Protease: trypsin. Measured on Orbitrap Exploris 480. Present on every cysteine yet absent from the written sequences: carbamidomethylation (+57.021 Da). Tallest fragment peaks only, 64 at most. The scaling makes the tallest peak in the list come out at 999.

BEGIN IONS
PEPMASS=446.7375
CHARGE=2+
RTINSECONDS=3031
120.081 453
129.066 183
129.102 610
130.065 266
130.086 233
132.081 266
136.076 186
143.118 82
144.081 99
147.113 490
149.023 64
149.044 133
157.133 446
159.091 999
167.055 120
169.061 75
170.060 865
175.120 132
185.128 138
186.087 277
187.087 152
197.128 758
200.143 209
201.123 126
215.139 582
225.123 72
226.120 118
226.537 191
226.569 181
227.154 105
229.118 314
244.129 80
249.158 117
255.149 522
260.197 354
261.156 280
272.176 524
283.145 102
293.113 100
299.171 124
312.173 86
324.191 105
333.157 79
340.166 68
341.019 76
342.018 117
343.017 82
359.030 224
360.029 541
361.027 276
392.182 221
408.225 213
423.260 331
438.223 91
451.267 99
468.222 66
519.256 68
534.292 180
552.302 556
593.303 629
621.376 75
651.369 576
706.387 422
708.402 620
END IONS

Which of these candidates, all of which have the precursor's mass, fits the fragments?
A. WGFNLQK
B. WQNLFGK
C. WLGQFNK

Choice C (WLGQFNK). Matched b and y ion counts: 2 for A, 2 for B and 5 for C.

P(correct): 0.99
Identified fragments: 120.081 (imm(F)), 129.102 (y1-H2O), 130.086 (y1-NH3), 147.113 (y1), 159.091 (imm(W)), 244.129 (y2-NH3), 261.156 (y2), 272.176 (a2), 299.171 (internal-LGQ), 333.157 (internal-GQF), 408.225 (y3), 438.223 (p-NH3++), 468.222 (b4-NH3), 519.256 (y4-NH3), 593.303 (y5), 706.387 (y6)